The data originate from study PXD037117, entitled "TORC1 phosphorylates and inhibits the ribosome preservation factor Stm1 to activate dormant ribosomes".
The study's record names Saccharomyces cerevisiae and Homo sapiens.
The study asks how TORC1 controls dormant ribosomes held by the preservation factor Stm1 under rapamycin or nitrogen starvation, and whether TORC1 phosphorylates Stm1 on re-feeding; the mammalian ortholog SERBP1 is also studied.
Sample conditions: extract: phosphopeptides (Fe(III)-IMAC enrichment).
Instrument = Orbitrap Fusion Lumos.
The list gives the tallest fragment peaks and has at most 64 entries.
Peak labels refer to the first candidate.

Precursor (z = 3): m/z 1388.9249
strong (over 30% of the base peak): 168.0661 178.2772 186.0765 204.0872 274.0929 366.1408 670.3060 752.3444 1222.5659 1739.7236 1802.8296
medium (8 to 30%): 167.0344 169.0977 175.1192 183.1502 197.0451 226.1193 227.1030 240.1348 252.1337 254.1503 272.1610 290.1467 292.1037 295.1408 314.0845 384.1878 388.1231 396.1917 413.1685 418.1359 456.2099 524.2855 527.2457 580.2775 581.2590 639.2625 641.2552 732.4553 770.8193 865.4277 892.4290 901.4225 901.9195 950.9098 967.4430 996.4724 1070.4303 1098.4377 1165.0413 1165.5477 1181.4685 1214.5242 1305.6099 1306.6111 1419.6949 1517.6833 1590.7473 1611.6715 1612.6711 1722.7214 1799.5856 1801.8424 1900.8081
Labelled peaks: none made
Top candidate: unidentified